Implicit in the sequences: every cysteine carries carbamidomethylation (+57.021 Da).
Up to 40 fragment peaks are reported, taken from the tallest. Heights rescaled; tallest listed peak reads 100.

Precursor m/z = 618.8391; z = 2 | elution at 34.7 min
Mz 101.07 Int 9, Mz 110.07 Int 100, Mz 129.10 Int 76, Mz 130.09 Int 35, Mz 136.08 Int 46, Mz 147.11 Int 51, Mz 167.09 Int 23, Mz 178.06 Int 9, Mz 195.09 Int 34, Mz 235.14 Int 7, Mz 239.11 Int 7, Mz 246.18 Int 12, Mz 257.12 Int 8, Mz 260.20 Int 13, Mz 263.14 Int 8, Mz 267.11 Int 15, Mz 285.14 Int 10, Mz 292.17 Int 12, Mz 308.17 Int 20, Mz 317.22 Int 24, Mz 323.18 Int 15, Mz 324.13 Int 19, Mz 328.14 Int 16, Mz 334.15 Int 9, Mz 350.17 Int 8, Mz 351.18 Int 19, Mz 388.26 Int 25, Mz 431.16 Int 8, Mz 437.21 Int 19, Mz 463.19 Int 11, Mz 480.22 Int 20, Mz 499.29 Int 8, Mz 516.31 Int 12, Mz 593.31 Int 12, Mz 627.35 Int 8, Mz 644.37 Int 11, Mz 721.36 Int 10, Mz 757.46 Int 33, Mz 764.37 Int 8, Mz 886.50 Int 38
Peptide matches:
1. [Carbamyl]-LGHELQQAGLK: almost certain, 99%
Mods: carbamylation on the N-terminus
Mass error: +1.1 ppm
Protein: Nuclear mitotic apparatus protein 1 (NUMA1, Q14980)
Position in protein: 1655-1665
Protein's organism: Homo sapiens
Precursor neutral mass: 1235.664 Da
Residues whose order the peaks leave open: L1-H3
Peak annotations:
ion	m/z
y(1)	147.11
y(2)	260.20
y(3)	317.22
y(4)	388.26
y(5)	516.31
y(6)	644.37
y(7)	757.46
y(8)	886.50
b(3)	351.18
b(4)	480.22
b(5)	593.31
b(6)	721.36
y(1)-NH3	130.09
y(5)-NH3	499.29
y(6)-NH3	627.35
a(1)	129.10
a(3)	323.18
internal GH-CO	167.09
internal GH	195.09
internal HE-CO	239.11
internal QQ	257.12
internal HE	267.11
internal GHE	324.13
internal GHEL	437.21
immonium Q	101.07
immonium H	110.07

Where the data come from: This one is from Homo sapiens. Recorded for this sample: clinical group: histologically normal; time: adult; material: monocytes; extract: basic reversed-phase peptide fractionation; method: basic reversed-phase fractionation, LTQ Orbitrap Velos; fraction: 03. Cleaved with trypsin. The spectra were recorded with HCD fragmentation.